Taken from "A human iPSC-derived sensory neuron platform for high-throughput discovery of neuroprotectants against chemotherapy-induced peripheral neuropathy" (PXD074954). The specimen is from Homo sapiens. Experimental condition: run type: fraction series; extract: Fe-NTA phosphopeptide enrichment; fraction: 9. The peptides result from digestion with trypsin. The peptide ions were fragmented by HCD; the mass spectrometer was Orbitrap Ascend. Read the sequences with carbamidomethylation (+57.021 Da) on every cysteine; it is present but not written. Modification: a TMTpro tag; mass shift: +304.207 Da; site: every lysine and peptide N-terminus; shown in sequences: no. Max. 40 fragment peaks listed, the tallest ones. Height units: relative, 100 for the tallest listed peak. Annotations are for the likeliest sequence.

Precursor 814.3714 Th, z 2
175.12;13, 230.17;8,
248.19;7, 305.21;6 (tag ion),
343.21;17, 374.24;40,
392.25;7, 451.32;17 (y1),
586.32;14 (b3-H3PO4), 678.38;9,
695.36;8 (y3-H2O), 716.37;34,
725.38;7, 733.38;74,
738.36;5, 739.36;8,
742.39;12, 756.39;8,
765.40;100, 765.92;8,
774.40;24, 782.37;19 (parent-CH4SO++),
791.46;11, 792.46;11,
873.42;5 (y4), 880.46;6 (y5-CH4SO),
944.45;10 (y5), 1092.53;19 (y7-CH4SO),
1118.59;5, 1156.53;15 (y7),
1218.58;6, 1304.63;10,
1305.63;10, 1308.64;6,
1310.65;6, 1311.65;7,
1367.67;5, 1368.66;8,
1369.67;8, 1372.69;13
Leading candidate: S[Phospho]PDACM[Oxidation]DK
ID confidence: very likely
Formula: C51[13C]14H109N12[15N]4O25PS2
Calculated mass: 1626.7280 Da
Error: +0.2 ppm
Intensity explained: 20%
Backbone bonds with an ion: 4 of 7
Organism: Homo sapiens
Neutral mass: 1626.728 Da
Stretches of unproven order: P2-D3, C5-D7